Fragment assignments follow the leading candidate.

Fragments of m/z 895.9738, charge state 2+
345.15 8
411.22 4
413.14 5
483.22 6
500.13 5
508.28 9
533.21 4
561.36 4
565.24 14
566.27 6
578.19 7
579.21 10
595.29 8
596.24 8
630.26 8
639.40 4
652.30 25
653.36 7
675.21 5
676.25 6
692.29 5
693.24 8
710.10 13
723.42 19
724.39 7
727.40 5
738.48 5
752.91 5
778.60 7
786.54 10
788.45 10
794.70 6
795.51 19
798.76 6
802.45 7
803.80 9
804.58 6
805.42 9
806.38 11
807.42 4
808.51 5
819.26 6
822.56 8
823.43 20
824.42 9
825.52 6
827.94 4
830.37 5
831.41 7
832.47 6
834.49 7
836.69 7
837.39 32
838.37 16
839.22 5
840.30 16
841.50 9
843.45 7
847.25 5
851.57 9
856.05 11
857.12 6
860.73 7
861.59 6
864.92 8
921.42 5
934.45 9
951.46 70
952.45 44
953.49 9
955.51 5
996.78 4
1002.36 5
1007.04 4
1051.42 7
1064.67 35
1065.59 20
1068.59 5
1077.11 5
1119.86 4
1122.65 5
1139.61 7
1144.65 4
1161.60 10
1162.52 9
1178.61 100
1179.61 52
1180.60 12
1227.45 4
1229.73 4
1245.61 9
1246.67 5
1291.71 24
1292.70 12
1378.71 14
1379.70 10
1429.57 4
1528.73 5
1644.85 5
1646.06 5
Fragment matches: y3 (345.15), b4 (413.14), b5-NH3 (483.22), b5 (500.13), y4 (508.28), y5 (565.24), y5 isotope (566.27), b6-H2O (595.29), b6-NH3 (596.24), y6 (652.30), y6 isotope (653.36), y7 (723.42), y7 isotope (724.39), b7 (727.40), y15++ (803.80), b8-NH3 (823.43), b8-NH3 isotope (824.42), y8 (837.39), y8 isotope (838.37), b8 (840.30), b8 isotope (841.50), y9-NH3 (934.45), y9 (951.46), y9 isotope (952.45), b10-NH3 (1051.42), y10 (1064.67), y10 isotope (1065.59), b10 (1068.59), b11 (1139.61), y11-NH3 (1161.60), y11-NH3 isotope (1162.52), y11 (1178.61), y11 isotope (1179.61), y12 (1291.71), y12 isotope (1292.70), y13 (1378.71), y13 isotope (1379.70), b14-NH3 (1429.57), b15-NH3 (1528.73), b16 (1644.85)
Sequence: LANNSINLNNASGYVVK (high, 99%)
PTMs: none
Monoisotopic mass: 1789.9323 Da
Intensity explained: 63%
Cleavages seen: 13 of 16
From protein: ABC3 transporter permease C-terminal domain-containing protein (mhp452, Q600K3)
Organism: Mesomycoplasma hyopneumoniae
Precursor neutral mass: 1789.933 Da
Order not shown by the fragments: L1-A2

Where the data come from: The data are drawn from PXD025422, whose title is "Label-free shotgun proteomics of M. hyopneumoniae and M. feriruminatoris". The study's record names Mesomycoplasma hyopneumoniae 232 and Mycoplasma feriruminatoris. Whole-proteome label-free shotgun comparison of a slow-growing mycoplasma (M. hyopneumoniae) and a fast-growing one (M. feriruminatoris) to study proteome features linked to growth rate. Cells of each species were grown in their own medium, lysed with urea or SDS buffer, with two biological replicates per condition and species. The protein sample was treated with trypsin for digestion. The fragmentation method was CID, and the measurements were made on LTQ Orbitrap Velos. Fragment tolerance: 0.5 m/z.